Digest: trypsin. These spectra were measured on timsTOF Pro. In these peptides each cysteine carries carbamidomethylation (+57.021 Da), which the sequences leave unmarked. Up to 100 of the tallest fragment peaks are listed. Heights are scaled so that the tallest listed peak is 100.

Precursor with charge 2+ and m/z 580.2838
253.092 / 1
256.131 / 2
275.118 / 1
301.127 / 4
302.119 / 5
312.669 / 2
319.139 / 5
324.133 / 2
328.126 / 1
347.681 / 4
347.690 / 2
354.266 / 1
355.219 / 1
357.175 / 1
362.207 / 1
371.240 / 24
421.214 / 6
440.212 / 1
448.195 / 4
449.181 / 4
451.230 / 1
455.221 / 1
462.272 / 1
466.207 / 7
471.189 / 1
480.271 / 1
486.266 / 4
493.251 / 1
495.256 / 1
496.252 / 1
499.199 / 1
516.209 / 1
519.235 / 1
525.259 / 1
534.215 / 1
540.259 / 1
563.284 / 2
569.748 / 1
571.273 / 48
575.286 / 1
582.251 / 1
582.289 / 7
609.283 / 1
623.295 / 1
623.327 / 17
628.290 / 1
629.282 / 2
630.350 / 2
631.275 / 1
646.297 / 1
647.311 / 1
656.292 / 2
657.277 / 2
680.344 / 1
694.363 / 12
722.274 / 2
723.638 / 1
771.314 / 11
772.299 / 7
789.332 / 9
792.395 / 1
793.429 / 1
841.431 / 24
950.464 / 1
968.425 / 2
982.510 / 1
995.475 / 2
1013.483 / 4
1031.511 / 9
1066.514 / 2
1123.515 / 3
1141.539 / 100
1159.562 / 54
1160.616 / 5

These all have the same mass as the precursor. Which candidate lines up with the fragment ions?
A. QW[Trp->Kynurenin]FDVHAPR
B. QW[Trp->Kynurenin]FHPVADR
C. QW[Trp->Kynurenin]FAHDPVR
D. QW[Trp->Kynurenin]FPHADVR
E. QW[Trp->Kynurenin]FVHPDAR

Answer C: QW[Trp->Kynurenin]FAHDPVR. For the b and y ions, the match counts are 8 for A, 7 for B, 11 for C, 7 for D and 7 for E.

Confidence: 90%
Fragment assignments: 253.09 [int(HD)], 301.13 [b2-H2O], 319.14 [b2], 347.69 [y6 2+], 371.24 [y3], 421.21 [y7 2+], 448.20 [b3-H2O], 449.18 [b3-NH3], 466.21 [b3], 486.27 [y4], 519.24 [b4-H2O], 571.27 [p-H2O 2+], 623.33 [y5], 656.29 [b5-H2O], 657.28 [b5-NH3], 694.36 [y6], 771.31 [b6-H2O], 772.30 [b6-NH3], 789.33 [b6], 841.43 [y7], 968.43 [b8-NH3], 1013.48 [y8-H2O], 1031.51 [y8], 1159.56 [p]